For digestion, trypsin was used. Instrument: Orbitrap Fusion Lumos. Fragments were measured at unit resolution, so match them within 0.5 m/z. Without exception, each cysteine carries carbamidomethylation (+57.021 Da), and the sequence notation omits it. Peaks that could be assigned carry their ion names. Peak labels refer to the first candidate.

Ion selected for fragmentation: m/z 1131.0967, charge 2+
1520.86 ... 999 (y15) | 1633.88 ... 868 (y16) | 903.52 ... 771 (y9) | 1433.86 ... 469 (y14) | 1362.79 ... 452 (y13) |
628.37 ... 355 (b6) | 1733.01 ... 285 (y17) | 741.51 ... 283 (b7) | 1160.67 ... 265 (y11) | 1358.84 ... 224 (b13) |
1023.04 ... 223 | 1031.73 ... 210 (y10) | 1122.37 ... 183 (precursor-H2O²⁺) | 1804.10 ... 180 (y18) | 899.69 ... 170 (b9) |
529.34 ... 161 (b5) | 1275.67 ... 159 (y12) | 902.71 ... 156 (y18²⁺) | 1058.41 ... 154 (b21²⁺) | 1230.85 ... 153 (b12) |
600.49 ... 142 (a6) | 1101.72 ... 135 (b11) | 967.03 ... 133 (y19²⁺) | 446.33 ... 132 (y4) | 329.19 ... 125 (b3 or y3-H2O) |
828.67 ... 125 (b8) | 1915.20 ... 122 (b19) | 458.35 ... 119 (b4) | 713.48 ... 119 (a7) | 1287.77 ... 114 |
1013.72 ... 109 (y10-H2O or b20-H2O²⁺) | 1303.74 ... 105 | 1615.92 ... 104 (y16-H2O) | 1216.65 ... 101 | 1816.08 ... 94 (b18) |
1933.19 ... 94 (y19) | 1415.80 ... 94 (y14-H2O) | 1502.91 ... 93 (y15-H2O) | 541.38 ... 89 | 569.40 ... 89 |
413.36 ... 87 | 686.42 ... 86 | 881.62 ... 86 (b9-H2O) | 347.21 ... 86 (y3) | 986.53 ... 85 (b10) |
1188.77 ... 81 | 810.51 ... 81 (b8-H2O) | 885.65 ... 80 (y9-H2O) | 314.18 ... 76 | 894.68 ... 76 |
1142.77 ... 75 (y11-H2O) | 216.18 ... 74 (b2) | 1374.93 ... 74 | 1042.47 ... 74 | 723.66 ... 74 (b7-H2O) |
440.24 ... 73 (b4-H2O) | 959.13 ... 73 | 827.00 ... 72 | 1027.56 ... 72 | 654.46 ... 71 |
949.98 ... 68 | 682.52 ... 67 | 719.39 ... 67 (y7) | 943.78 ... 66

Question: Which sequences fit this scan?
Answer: SKLEAVLSASDEKPSSSVVEAK
ID confidence: 0.99

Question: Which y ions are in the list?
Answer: y3, y4, y7, y9, y10, y11, y12, y13, y14, y15, y16, y17, y18 and y19.

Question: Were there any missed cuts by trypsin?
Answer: Missed cleavages: 1; C-terminal to K2.